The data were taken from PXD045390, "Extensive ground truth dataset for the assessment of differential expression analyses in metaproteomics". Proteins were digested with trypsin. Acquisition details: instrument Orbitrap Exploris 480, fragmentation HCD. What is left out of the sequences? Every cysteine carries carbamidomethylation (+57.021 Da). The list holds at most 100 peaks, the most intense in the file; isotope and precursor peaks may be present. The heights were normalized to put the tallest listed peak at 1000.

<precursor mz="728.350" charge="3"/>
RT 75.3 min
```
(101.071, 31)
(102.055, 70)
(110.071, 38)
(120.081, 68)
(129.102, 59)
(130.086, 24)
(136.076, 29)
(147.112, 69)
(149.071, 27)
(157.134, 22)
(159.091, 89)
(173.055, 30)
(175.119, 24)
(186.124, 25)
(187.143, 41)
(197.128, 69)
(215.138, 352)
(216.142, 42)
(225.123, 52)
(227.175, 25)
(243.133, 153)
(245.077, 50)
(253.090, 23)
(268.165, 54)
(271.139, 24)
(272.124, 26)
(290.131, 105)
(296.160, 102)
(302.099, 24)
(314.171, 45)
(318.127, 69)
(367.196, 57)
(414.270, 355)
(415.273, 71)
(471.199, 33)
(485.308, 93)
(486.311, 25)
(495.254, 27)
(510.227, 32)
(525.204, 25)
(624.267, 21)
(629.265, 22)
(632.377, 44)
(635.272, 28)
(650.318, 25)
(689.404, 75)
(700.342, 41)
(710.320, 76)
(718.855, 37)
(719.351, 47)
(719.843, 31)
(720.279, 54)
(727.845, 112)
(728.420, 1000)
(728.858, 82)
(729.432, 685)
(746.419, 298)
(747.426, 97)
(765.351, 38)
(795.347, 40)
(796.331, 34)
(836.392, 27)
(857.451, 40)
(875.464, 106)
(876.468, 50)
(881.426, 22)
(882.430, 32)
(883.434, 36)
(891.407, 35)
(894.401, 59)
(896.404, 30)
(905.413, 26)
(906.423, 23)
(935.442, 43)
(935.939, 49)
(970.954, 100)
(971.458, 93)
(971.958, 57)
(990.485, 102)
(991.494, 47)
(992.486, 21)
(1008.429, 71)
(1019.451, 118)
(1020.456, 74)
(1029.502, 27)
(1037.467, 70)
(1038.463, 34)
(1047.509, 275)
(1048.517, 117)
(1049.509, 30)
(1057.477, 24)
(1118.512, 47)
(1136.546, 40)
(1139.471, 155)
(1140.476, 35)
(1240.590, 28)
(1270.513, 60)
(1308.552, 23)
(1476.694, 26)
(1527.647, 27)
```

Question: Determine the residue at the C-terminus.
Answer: Lysine, written K.

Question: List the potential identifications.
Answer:
1) ELAAQGHN[+0.9840]TNVGDEGGFAPGLK, probability 0.90

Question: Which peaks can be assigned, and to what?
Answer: 101.071 immonium Q, 102.055 a1, 110.071 immonium H, 120.081 immonium F, 129.102 y1-H2O, 130.086 y1-NH3, 147.112 y1, 173.055 int GD, 215.138 a2, 216.142 a2 13C, 225.123 b2-H2O, 243.133 b2, 245.077 int DE, 268.165 int PGL, 271.139 int AAQ, 272.124 int VGD, 296.160 b3-H2O, 302.099 int GDE, 314.171 b3, 367.196 b4-H2O, 414.270 y4, 415.273 y4 13C, 485.308 y5, 486.311 y5 13C, 495.254 b5-H2O, 510.227 b10-H2O^2+, 632.377 y6, 689.404 y7, 710.320 b14-H2O^2+, 746.419 y8, 747.426 y8 13C, 857.451 y9-H2O, 875.464 y9, 876.468 y9 13C, 891.407 y18-NH3^2+, 905.413 b9-H2O, 906.423 b9-H2O 13C, 935.442 y19^2+, 935.939 y19^2+ 13C, 970.954 y20^2+, 971.458 y20^2+ 13C, 971.958 y20^2+ 13C2, 990.485 y10, 991.494 y10 13C, 1019.451 b10-H2O, 1020.456 b10-H2O 13C, 1029.502 y11-H2O, 1037.467 b10, 1038.463 b10 13C, 1047.509 y11, 1048.517 y11 13C, 1118.512 b11-H2O, 1136.546 b11, 1476.694 y15